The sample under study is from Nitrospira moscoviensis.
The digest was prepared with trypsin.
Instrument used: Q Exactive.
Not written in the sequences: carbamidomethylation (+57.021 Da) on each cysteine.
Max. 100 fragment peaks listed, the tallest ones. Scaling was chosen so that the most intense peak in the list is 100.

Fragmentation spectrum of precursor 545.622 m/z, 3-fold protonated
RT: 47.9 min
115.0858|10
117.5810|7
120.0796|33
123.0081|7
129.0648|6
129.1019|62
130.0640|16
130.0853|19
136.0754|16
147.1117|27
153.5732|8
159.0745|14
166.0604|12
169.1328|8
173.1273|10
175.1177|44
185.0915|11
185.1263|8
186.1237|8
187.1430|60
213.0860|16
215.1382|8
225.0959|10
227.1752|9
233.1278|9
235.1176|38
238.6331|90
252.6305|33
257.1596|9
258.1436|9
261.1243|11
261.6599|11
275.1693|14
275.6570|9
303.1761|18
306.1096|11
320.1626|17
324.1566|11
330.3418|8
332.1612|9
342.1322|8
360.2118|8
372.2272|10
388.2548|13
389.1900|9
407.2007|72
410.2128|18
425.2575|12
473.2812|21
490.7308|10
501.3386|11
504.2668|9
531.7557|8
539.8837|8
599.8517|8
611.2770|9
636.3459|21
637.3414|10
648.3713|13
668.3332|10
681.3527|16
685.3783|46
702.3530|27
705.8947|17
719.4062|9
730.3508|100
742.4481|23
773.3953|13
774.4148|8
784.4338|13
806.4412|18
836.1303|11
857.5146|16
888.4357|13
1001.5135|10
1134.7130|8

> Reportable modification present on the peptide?
Yes, specifically oxidation on M10.

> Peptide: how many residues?
14 residues in total.

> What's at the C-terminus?
Lysine [K].

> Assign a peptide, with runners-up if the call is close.
RYSPPEVSAM(ox)ILQK
Assignment confidence: 0.99

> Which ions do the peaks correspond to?
129.1019 [y1-H2O] | 130.0853 [y1-NH3] | 136.0754 [immonium Y] | 147.1117 [y1] | 252.6305 [b4++] | 257.1596 [y2-H2O] | 258.1436 [y2-NH3] | 275.1693 [y2] | 306.1096 [internal SAM(ox)] | 332.1612 [internal AM(ox)I] | 360.2118 [y6++] | 388.2548 [y3] | 389.1900 [b3-H2O] | 407.2007 [b3] | 501.3386 [y4] | 648.3713 [y5] | 702.3530 [a6] | 719.4062 [y6] | 730.3508 [b6] | 806.4412 [y7]

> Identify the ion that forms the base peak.
m/z 730.3508 is identified as b6, representing the first 6 residues (RYSPPE), charge 1+.

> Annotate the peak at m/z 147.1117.
At m/z 147.1117 the ion is y1, which denotes the last residue (K), charge 1+.